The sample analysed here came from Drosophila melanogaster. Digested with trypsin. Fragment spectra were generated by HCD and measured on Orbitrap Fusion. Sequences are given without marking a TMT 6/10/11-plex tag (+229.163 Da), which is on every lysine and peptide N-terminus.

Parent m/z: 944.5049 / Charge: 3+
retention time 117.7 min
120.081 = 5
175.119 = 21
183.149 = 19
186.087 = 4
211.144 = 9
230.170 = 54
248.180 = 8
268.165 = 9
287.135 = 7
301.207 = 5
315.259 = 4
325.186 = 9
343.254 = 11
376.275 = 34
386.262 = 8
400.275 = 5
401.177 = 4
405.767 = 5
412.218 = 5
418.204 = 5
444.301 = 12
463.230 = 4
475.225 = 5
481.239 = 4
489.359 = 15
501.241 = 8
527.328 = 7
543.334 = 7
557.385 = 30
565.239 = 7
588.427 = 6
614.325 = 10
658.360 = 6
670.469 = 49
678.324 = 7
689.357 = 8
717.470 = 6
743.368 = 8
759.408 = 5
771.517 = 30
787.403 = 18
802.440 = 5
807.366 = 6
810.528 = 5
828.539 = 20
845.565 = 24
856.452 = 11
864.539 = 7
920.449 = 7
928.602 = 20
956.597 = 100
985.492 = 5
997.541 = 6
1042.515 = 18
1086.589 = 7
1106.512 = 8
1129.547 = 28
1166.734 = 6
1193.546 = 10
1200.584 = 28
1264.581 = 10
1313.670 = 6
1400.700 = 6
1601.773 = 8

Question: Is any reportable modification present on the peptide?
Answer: Yes. Present: oxidation on M22.

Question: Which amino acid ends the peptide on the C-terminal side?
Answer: Arginine (R)

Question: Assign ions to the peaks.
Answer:
ion	m/z
y1	175.119
y3	418.204
y4	565.239
y5	678.324
y6	807.366
y7	920.449
y9	1106.512
y10	1193.546
y11	1264.581
b1	343.254
b2	444.301
b3	557.385
b4	670.469
b5	771.517
b6	828.539
b7	956.597
b9	1166.734
y3-NH3	401.177
y4-CH4SO	501.241
y5-CH4SO	614.325
y6-CH4SO	743.368
y7-CH4SO	856.452
y8-CH4SO	985.492
y9-CH4SO	1042.515
y11-CH4SO	1200.584
y12-CH4SO	1313.670
y13-CH4SO	1400.700
y16-CH4SO	1601.773
y22-NH3²⁺	1129.547
b6-H2O	810.528
a1	315.259
a7	928.602
internal PL-CO	183.149
internal GQ	186.087
internal PL	211.144
internal PLG	268.165
internal TGQ	287.135
internal PLGG	325.186
internal PLGGS	412.218
tag ion	230.170

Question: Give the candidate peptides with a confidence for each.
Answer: LTLLTGQPLGGSSLASGELEIM[+15.9949]QDR
Match probability: 0.99

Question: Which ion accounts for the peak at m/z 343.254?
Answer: At m/z 343.254 the ion is b1, which denotes the first residue (L), charge 1+.

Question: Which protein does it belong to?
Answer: Alpha-mannosidase 2 (alpha-Man-IIa, Q24451), residues 907 to 931.

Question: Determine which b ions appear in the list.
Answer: b1, b2, b3, b4, b5, b6, b7 and b9.

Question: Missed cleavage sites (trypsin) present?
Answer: None were missed.